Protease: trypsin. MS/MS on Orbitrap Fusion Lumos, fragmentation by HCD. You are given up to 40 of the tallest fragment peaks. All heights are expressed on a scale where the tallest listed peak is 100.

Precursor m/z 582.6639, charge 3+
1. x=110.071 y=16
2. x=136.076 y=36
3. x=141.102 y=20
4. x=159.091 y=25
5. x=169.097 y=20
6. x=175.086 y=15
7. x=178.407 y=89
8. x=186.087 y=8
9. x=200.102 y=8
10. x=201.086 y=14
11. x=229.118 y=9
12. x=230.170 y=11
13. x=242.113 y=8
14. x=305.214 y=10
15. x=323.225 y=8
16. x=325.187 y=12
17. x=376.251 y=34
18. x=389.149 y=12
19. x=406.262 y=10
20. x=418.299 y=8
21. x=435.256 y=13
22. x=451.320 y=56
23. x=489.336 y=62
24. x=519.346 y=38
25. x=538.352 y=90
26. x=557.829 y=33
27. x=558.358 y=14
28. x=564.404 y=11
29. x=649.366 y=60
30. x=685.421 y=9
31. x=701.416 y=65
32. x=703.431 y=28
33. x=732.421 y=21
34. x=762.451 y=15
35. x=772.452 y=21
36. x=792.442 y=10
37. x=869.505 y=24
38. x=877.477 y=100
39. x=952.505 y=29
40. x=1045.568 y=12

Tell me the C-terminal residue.
Lysine (K).

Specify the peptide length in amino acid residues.
It contains 10 residues.

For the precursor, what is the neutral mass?
The neutral mass is 1744.970 Da, from (m/z − 1.00728) × 3.

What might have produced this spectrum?
[TMTpro]-AIC[Carbamidomethyl]IDPAYSK[TMTpro] - 0.99

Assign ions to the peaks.
- y1+, 451.320
- y2+, 538.352
- y3+, 701.416
- y4+, 772.452
- y5+, 869.505
- y5++, 435.256
- b1+, 376.251
- b2+, 489.336
- b3+, 649.366
- b4+, 762.451
- b5+, 877.477
- b7+, 1045.568
- internal PA-CO, 141.102
- internal PA, 169.097
- internal ID, 229.118
- internal C[Carbamidomethyl]ID, 389.149
- immonium Y, 136.076
- intact tag, 305.214

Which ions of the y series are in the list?
y1, y2, y3, y4 and y5.

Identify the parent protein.
Small glutamine-rich tetratricopeptide repeat-containing protein alpha (SGTA, O43765), residues 151 to 160.

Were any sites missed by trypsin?
There are none.